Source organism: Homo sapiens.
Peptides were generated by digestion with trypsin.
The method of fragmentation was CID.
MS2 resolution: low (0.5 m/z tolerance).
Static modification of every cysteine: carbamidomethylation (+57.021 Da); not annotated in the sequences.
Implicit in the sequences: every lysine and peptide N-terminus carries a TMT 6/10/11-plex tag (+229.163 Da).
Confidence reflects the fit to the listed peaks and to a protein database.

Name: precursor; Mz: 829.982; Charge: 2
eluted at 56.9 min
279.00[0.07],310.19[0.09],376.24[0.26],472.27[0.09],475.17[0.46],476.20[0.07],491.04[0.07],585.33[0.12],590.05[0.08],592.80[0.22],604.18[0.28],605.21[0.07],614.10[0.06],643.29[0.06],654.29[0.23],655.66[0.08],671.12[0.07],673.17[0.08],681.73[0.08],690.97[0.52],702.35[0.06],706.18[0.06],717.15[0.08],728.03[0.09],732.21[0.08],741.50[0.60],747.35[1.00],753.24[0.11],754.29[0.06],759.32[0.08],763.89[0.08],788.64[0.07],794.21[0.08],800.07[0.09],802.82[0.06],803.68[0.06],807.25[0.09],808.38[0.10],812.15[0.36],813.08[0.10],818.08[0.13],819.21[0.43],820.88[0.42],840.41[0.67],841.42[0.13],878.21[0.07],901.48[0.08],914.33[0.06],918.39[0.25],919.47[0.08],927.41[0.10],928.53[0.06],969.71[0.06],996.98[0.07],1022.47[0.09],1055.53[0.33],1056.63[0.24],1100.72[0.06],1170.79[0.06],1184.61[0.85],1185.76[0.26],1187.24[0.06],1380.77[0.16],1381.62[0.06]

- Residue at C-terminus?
  The residue is phenylalanine (F).

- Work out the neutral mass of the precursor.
  From (m/z − 1.00728) × 2 we get 1657.949 Da.

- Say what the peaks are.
  y2	279.00
b2	472.27
y4	475.17
y4 isotope	476.20
b3	585.33
y5	604.18
y5 isotope	605.21
y6	732.21
b5	741.50
y7	819.21
parent-H2O^2+	820.88
b6	840.41
b6 isotope	841.42
y8	918.39
y8 isotope	919.47
b7	927.41
b7 isotope	928.53
b8	1055.53
b8 isotope	1056.63
b9	1184.61
b9 isotope	1185.76
b11	1380.77
b11 isotope	1381.62

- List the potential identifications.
  EIIGVVSQEPVLF (secure)

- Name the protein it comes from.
  Phosphatidylcholine translocator ABCB4 (ABCB4, P21439), residues 470 to 482 (shared; other genes: 1).